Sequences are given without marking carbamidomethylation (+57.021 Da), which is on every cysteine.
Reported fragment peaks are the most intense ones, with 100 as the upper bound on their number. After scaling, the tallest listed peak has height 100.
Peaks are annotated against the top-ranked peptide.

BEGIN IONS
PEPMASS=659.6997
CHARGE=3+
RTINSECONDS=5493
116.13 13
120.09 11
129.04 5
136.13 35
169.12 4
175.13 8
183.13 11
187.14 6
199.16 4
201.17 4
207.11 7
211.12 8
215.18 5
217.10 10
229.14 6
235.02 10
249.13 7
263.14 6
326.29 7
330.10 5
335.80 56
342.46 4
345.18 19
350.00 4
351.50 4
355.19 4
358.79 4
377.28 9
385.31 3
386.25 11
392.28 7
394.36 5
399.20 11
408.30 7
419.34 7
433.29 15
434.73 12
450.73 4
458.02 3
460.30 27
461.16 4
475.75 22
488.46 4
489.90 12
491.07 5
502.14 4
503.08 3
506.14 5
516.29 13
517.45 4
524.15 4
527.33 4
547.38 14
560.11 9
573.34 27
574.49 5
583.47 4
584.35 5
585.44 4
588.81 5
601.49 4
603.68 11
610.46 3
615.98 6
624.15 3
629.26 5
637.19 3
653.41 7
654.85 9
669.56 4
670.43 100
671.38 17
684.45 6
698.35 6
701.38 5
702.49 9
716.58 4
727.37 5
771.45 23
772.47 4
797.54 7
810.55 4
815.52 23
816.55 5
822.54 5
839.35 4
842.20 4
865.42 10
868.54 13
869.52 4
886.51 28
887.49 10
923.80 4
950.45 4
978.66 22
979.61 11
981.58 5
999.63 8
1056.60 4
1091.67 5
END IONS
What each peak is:
imm. Y	136.13
y1	175.13
a2	183.13
b2	211.12
y2-17	229.14
y6(2+)	335.80
y3	345.18
y7(2+)	386.25
y4	460.30
y4 M+1	461.16
b9(2+)	489.90
b5	516.29
b5 M+1	517.45
y5	573.34
y5 M+1	574.49
b11(2+)	603.68
b12(2+)	654.85
y6	670.43
y6 M+1	671.38
b7	716.58
y7	771.45
y7 M+1	772.47
b8-18	797.54
b8	815.52
b8 M+1	816.55
y8-18	868.54
y8	886.51
y8 M+1	887.49
b9	978.66
b9 M+1	979.61
y9	999.63
b10	1091.67
Proposed peptide: LPAPHLSVYLDTPLDVAR, probability 0.99
Modifications: none | Calculated mass: 1976.0731 Da | Error: +2.1 ppm | Matched intensity: 57% | Bonds covered: 12 of 17 | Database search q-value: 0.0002 | Measured neutral mass: 1976.077 Da

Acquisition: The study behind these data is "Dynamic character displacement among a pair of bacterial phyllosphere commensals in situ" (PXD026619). The study covers Rhizobium sp. Leaf68 and Sphingomonas sp. Leaf257. The proteins were cleaved with trypsin. Acquired on Orbitrap Fusion with HCD. Fragment masses are of low resolution, good to about 0.5 m/z.